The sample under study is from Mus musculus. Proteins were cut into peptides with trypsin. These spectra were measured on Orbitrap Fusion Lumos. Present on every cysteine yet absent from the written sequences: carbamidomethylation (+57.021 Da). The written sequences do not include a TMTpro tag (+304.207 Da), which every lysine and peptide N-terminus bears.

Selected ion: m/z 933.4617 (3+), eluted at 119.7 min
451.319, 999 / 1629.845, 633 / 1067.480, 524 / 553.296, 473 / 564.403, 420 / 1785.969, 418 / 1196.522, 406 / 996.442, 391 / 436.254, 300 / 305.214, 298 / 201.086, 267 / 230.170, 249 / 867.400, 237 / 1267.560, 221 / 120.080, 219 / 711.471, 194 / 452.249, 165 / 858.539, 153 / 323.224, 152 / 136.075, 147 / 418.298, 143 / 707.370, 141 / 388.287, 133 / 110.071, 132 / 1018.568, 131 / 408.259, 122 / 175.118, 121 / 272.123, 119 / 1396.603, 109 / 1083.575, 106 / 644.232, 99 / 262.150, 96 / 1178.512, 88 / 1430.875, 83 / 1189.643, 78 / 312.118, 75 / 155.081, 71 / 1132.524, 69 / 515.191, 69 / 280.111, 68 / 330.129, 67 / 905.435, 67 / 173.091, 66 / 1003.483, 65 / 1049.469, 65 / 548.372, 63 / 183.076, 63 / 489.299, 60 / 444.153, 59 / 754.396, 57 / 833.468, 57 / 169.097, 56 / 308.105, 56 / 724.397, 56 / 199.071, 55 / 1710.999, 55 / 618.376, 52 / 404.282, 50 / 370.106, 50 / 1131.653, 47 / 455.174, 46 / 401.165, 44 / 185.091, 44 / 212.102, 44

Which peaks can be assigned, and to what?
451.319 (y1), 564.403 (y2), 711.471 (y3), 858.539 (y4), 1018.568 (y5), 1131.653 (y6), 452.249 (b1), 553.296 (b2), 707.370 (b4), 867.400 (b5), 996.442 (b6), 1067.480 (b7), 1196.522 (b8), 1267.560 (b9), 1396.603 (b10), 489.299 (b2-CH4SO), 1003.483 (b7-CH4SO), 1049.469 (b7-H2O), 1132.524 (b8-CH4SO), 1178.512 (b8-H2O), 155.081 (int PG), 173.091 (int EA-CO), 183.076 (int EA-H2O), 201.086 (int EA), 272.123 (int AEA), 280.111 (int CF-CO), 308.105 (int CF), 312.118 (int EAE-H2O), 330.129 (int EAE), 401.165 (int EAEA), 444.153 (int PGCE), 455.174 (int CFF), 515.191 (int PGCEA), 644.232 (int PGCEAE), 120.080 (F immonium), 305.214 (cleaved tag)

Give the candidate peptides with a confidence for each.
M[Oxidation]TPGCEAEAEAEALCFFIK
Estimated probability: 99%
Alternative assignments: none found

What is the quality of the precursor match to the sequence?
The calculated m/z equals 933.4613; accordingly, the error equals +0.4 ppm.

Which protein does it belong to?
Fatty acid synthase (Fasn, P19096), residues 2348 to 2366.

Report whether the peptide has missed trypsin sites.
Missed cleavages: none.

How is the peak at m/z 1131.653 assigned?
At m/z 1131.653 the ion is y6, which denotes the last 6 residues (LCFFIK), charge 1+.